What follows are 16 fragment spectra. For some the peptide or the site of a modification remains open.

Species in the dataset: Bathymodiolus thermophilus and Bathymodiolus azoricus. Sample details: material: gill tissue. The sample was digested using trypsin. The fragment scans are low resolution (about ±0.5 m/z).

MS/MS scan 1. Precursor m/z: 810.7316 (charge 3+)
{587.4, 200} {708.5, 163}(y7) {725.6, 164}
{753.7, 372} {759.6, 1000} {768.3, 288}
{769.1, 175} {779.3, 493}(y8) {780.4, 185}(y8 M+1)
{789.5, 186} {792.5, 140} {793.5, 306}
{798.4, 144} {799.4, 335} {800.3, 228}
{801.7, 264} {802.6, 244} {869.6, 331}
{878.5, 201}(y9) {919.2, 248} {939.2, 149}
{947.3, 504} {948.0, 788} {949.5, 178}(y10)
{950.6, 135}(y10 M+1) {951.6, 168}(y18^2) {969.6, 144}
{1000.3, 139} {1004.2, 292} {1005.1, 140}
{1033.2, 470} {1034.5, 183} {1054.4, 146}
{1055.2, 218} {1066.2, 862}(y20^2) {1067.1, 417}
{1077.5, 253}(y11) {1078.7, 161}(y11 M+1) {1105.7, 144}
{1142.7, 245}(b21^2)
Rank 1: WLNDNYPHAELQAVASNAFAAK
Certainty: 0.90
Competing matches: nothing close

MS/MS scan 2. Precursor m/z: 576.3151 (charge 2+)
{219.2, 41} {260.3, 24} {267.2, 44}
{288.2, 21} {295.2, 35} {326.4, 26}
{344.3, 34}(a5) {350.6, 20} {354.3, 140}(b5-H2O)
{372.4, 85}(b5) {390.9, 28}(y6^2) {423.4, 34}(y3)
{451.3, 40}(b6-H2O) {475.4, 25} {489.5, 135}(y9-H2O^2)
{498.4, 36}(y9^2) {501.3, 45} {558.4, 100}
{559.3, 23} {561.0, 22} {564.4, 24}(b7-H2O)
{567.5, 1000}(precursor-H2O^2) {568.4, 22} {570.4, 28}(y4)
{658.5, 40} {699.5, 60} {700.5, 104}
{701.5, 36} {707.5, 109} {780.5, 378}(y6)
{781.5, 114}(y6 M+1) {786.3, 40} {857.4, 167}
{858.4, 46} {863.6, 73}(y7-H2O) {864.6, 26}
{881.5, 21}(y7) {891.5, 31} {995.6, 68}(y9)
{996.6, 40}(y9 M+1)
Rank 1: GVGGTPIFFTR
Certainty: 0.75
Competing matches: nothing close

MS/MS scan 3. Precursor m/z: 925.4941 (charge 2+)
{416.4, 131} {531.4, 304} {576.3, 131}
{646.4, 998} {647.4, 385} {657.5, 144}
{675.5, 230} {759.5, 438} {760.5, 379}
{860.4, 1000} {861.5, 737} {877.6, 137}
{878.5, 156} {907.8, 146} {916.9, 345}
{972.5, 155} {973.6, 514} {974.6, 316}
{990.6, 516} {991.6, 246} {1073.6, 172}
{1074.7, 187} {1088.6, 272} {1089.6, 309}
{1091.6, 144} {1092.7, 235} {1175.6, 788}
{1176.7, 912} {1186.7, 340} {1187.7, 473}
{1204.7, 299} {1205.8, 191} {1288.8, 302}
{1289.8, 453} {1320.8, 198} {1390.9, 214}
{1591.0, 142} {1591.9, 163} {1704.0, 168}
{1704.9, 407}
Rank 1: not identified

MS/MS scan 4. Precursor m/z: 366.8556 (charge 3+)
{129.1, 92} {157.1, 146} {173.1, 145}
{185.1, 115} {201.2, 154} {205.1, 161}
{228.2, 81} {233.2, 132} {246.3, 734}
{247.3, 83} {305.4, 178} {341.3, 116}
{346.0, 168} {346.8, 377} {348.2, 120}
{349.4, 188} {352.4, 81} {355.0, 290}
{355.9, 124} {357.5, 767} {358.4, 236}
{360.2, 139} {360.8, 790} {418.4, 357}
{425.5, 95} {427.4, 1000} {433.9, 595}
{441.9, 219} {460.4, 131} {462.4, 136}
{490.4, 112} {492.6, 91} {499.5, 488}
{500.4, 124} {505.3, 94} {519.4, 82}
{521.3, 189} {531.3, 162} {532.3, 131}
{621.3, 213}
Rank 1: no confident match

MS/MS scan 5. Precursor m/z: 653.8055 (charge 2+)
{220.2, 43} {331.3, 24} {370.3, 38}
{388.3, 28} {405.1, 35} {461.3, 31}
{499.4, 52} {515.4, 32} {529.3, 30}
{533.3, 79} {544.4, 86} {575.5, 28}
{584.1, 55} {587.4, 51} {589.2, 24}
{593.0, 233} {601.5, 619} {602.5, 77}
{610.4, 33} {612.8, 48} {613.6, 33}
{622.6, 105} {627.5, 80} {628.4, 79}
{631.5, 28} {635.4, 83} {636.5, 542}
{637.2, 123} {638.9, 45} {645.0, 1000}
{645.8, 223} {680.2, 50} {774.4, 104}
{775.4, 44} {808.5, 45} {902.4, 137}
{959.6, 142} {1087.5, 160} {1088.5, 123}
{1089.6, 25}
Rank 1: no confident match

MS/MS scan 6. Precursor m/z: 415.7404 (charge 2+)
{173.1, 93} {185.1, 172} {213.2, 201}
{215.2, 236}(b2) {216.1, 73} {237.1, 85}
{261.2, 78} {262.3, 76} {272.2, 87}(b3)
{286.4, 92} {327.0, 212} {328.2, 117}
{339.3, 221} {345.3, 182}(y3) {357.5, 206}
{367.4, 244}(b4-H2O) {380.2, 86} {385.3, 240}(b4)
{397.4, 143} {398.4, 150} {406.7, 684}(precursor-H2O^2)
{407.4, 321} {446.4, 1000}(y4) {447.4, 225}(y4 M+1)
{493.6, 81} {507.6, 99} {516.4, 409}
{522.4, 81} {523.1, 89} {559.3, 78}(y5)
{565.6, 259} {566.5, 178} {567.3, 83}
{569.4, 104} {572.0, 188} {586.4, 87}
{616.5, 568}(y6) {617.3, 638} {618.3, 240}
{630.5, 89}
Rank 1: VDGITGLR
Certainty: 0.70
Competing matches: nothing close

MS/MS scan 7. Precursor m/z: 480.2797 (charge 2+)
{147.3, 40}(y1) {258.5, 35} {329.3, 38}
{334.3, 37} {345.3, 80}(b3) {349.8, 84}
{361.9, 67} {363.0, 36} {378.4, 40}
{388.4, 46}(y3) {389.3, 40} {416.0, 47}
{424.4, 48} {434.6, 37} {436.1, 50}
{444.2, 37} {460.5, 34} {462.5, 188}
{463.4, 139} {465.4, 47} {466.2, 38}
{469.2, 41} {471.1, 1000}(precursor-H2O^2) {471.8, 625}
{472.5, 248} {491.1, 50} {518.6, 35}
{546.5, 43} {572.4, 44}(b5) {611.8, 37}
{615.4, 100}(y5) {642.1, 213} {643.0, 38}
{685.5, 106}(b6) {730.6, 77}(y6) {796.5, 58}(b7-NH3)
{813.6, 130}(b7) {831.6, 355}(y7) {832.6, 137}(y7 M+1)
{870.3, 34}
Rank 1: KTDQVLQK
Certainty: 0.85
Competing matches: nothing close

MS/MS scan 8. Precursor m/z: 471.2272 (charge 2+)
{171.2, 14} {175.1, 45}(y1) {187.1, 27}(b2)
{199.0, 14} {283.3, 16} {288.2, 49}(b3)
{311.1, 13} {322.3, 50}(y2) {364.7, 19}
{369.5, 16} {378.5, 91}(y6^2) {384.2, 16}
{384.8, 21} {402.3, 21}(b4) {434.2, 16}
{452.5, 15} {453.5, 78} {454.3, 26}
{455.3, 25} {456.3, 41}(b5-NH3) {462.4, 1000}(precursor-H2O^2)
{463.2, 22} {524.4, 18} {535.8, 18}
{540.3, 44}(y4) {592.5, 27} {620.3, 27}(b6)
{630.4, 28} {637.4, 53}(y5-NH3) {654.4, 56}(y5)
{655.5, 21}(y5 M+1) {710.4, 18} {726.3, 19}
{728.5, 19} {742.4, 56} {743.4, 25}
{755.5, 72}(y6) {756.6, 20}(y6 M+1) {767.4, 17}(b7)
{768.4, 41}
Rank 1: DATNAFFR
Certainty: 0.75
Competing matches: nothing close

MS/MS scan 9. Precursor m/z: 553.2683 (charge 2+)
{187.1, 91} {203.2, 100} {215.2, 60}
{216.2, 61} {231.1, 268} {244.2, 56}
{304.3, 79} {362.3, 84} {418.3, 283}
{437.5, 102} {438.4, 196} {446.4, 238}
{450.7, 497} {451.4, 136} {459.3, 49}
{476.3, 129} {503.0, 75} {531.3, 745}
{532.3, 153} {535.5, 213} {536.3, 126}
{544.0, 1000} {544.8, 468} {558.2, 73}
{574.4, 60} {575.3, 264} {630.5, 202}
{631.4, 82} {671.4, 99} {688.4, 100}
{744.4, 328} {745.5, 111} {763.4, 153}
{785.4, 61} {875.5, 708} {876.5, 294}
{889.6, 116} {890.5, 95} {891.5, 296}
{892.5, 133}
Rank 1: unknown

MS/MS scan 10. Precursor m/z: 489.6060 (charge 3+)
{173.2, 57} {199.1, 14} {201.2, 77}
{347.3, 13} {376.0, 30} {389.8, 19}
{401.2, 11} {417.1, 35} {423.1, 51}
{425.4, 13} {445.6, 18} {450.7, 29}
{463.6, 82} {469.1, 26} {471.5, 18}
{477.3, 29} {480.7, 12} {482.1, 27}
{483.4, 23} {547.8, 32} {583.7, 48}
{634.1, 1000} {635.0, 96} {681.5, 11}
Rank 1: unknown

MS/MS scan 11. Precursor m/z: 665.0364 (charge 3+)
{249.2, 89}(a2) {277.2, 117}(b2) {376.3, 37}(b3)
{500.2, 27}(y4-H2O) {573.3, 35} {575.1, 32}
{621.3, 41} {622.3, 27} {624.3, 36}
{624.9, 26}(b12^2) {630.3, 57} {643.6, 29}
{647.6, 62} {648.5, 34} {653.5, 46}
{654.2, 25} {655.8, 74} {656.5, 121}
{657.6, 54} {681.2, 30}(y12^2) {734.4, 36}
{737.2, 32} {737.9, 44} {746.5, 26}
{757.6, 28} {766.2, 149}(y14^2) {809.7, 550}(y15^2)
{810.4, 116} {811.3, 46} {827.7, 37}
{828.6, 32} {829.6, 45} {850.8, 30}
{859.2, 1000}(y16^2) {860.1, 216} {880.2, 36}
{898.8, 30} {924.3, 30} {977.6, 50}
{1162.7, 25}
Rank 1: YLVSGLQSIATDKVTEIR
Certainty: 0.90
Competing matches: nothing close

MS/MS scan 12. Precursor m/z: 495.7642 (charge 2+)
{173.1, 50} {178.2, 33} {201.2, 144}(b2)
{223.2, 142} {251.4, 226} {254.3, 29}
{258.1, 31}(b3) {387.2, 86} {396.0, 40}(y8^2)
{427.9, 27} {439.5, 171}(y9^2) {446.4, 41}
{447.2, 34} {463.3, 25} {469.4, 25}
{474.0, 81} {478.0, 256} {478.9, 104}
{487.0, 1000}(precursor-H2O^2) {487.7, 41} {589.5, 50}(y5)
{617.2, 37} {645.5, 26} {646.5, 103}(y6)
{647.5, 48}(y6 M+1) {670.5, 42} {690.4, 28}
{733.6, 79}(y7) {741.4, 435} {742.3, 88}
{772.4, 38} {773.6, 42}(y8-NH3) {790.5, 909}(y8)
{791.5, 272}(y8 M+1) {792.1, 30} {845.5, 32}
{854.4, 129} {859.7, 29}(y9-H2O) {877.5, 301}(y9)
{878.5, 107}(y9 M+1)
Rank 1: ISGSGNNTLK
Certainty: 0.90
Competing matches: nothing close

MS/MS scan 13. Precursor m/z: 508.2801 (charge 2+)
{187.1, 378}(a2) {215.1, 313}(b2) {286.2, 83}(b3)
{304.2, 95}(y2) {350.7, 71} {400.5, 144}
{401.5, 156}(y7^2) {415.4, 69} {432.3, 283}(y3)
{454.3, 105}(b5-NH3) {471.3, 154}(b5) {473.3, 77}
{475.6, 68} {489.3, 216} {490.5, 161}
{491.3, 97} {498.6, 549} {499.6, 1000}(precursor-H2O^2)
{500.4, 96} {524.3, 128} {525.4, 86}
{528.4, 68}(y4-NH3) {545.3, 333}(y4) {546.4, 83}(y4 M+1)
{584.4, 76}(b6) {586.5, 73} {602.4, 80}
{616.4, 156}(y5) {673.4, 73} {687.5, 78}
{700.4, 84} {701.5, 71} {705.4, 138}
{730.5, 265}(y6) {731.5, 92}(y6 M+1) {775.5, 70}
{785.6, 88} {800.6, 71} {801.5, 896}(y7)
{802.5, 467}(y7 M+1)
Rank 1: TLANAIQER
Certainty: 0.98
Competing matches: nothing close

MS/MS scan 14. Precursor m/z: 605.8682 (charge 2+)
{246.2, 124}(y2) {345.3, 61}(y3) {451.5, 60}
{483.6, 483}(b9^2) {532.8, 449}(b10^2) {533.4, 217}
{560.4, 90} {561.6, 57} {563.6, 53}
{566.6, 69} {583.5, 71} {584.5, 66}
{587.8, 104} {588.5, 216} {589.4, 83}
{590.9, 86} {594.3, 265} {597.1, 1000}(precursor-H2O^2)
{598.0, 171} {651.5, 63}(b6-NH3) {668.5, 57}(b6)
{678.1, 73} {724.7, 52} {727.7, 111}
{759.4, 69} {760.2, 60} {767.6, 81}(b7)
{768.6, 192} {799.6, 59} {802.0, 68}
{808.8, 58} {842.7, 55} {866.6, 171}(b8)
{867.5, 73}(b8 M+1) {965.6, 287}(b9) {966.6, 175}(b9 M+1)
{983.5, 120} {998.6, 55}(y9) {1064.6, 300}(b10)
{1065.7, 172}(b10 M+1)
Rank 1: LVRPAMVVVVQ
Certainty: 0.80
Competing matches: nothing close

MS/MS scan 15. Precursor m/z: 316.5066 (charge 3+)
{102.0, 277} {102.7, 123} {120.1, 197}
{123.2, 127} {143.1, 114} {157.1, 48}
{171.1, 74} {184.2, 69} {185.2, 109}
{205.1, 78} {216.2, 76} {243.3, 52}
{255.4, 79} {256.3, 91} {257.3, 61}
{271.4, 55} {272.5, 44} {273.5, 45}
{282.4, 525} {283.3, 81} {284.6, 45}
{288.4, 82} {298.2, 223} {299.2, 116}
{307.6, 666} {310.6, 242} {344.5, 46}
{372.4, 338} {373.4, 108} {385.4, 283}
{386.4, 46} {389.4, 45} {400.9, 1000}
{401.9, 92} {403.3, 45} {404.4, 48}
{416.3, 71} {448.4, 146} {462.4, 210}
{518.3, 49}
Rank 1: unknown

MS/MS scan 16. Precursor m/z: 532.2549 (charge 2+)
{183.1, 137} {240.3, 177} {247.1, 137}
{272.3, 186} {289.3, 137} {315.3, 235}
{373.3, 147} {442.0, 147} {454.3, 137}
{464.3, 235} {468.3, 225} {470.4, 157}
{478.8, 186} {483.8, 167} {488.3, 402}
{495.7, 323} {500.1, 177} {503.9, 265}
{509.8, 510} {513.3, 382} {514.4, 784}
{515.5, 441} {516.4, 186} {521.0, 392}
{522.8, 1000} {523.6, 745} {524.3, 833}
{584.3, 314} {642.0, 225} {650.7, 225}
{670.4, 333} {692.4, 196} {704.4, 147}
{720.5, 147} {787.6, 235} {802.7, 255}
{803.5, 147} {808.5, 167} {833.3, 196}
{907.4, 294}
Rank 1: no reliable match